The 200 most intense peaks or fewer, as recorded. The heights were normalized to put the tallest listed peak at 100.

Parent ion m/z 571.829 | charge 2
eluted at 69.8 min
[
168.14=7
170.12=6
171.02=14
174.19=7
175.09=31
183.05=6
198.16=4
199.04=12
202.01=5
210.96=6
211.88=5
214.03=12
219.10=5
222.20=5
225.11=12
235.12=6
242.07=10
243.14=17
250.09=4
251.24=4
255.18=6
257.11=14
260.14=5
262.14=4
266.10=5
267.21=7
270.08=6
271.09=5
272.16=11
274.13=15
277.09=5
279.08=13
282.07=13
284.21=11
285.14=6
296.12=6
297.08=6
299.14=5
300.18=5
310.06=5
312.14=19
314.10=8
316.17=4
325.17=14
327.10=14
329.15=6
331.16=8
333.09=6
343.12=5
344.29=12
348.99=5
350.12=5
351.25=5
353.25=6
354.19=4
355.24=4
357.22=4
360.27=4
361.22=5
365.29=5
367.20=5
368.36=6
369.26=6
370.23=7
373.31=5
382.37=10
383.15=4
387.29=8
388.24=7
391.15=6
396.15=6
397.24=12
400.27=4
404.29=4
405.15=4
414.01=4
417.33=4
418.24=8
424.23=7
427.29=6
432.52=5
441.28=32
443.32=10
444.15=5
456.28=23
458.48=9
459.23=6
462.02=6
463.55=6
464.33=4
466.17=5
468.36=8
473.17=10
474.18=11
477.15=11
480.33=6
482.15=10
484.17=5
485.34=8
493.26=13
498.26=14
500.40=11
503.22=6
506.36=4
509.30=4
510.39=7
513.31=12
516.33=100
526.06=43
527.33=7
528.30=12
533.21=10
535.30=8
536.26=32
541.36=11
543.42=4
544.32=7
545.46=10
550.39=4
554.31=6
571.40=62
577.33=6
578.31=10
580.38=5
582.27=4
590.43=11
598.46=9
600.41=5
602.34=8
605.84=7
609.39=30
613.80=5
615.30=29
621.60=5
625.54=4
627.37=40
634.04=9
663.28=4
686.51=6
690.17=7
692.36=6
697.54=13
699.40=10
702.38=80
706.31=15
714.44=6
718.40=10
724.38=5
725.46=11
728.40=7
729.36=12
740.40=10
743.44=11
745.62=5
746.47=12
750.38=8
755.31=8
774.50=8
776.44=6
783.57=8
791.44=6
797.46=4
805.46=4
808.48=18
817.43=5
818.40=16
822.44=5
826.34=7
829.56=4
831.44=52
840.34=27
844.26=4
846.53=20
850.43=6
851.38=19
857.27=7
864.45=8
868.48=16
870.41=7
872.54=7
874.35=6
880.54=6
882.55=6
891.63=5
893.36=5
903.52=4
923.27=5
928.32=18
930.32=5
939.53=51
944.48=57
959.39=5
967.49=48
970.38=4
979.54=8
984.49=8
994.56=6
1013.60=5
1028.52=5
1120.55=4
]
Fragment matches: y6+ = 516.33; y7+ = 615.30; y8+ = 702.38; y9+ = 831.44; y10+ = 944.48; b2+ = 199.04; b3+ = 312.14; b4+ = 441.28; b5+ = 528.30; b6+ = 627.37; b7+ = 724.38; b9+ = 882.55; b10+ = 939.53; y3-H2O+ = 243.14; y6-H2O+ = 498.26; b5-H2O+ = 510.39; b6-H2O+ = 609.39; b9-H2O+ = 864.45; a3+ = 284.21; a5+ = 500.40
Match: VVLESVPSAGGK
Confidence in the match: high, 99%
Molecular formula: C50H87N13O17
Calculated monoisotopic mass: 1141.6343 Da
Explained intensity: 28%
Cleavages seen: 8 of 11
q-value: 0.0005
Observed mass: 1141.643 Da
Stretches of unproven order: S8-A9, G11-K12

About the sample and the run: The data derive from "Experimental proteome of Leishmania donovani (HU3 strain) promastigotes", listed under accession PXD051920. Organism(s): Leishmania donovani. Mid-log promastigotes lysed in SDS/urea buffer; S-Trap trypsin digestion or short-run SDS-PAGE in-gel digestion with trypsin or chymotrypsin; C18 desalting; nanoLC (180 min gradient, C18) on LTQ-Orbitrap Velos Pro, top-20 DDA with dynamic exclusion. For digestion, trypsin was used. Acquisition instrument: LTQ Orbitrap Velos. MS2 resolution: low (0.5 m/z tolerance).